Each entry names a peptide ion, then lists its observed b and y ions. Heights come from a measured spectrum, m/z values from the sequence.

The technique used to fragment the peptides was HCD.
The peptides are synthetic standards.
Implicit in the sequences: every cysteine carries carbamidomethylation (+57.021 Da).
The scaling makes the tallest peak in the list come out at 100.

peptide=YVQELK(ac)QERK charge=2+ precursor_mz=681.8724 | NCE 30
147.113: 13% y1
263.139: 45% b2
303.214: 16% y2
391.198: 29% b3
520.240: 29% b4
550.807: 82% y8^2
560.315: 33% y4
600.341: 41% y9^2
730.421: 63% y5
843.505: 54% y6
972.547: 74% y7
1100.606: 100% y8

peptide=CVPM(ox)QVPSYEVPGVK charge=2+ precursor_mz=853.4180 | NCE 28
260.106: 7% b2
400.255: 22% y4
499.324: 4% y5
632.253: 2% b5
675.342: 2% y12^2
723.869: 100% y13^2
731.321: 6% b6
878.462: 2% y8
975.515: 53% y9
1074.583: 8% y10
1202.642: 7% y11
1446.730: 11% y13

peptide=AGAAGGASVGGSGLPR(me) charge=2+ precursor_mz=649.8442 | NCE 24
200.103: 13% b3
271.140: 12% b4
286.187: 19% y2
328.162: 10% b5
385.183: 12% b6
399.271: 2% y3
456.220: 21% b7
456.293: 7% y4
514.778: 7% y12^2
543.252: 9% b8
543.325: 5% y5
550.296: 18% y13^2
585.815: 8% y14^2
600.346: 19% y6
614.326: 7% y15^2
642.321: 15% b9
657.368: 100% y7
699.342: 5% b10
756.436: 29% y8
843.468: 59% y9
900.417: 2% b13
914.505: 16% y10
971.527: 22% y11
1013.501: 9% b14
1028.548: 45% y12
1099.585: 4% y13

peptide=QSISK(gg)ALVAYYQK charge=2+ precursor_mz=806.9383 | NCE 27
147.113: 14% y1
216.098: 15% b2
275.171: 24% y2
329.182: 12% b3
416.214: 6% b4
438.235: 42% y3
506.793: 2% b9^2
599.335: 12% y9^2
601.298: 47% y4
642.851: 29% y10^2
658.352: 5% b5
672.335: 92% y5
699.393: 14% y11^2
729.389: 6% b6
742.909: 7% y12^2
771.404: 58% y6
842.473: 7% b7
884.488: 57% y7
941.541: 10% b8
955.525: 100% y8
1012.579: 5% b9
1175.642: 6% b10
1197.663: 22% y9
1284.695: 46% y10
1338.705: 5% b11
1397.779: 13% y11
1484.811: 2% y12

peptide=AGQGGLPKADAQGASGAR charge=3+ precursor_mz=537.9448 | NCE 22
129.066: 5% b2
257.124: 12% b3
303.178: 3% y3
314.146: 6% b4
323.667: 5% y7^2
359.186: 2% y8^2
390.210: 8% y4
448.235: 2% b10^2
461.247: 5% y5
483.754: 5% b11^2
484.251: 11% b6
516.265: 1% y11^2
518.268: 27% y6
547.783: 10% b12^2
564.791: 49% y12^2
576.294: 4% b13^2
611.812: 4% b14^2
621.333: 8% y13^2
646.327: 6% y7
649.844: 26% y14^2
678.355: 100% y15^2
717.364: 1% y8
742.384: 3% y16^2
770.895: 4% y17^2
895.463: 2% b10
903.428: 1% y10
966.500: 4% b11